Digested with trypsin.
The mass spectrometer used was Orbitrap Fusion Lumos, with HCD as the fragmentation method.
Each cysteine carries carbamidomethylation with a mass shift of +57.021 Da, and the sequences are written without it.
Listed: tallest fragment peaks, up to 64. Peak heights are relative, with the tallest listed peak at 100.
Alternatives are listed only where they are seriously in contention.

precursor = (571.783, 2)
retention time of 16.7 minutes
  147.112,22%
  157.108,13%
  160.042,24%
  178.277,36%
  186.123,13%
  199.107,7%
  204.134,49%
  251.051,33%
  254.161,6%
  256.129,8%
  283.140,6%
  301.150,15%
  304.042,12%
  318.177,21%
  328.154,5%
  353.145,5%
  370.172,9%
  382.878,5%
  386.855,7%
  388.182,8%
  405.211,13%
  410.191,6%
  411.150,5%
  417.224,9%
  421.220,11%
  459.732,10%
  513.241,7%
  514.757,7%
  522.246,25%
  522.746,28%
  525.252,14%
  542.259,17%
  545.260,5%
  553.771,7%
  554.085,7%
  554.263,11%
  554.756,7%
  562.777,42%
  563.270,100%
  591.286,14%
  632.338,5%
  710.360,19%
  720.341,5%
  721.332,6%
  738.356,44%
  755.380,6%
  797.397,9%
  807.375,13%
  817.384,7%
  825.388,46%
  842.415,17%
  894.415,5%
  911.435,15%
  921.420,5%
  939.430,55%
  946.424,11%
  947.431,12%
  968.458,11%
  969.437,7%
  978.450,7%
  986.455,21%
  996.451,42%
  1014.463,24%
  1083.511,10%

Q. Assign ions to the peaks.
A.
precursor-NH3^2+	563.270
b(8)	939.430
y(2)	204.134
b(7)	825.388
b(6)	738.356
precursor-H2O^2+	562.777
b(9)	996.451
y(1)	147.112
y(3)	318.177
y(9)	986.455
a(6)	710.360
y(3)-NH3	301.150
a(8)	911.435
b(5)	591.286
y(2)-H2O	186.123
y(4)	405.211
b(7)-H2O	807.375
a(9)	968.458
a(7)	797.397
b(3)	417.224
y(4)-NH3	388.182
b(9)-H2O	978.450
y(9)-NH3	969.437
b(6)-NH3	721.332
b(2)	254.161
b(8)-H2O	921.420
b(6)-H2O	720.341

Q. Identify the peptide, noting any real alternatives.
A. RPYSSFSNGK
Conf.: near certain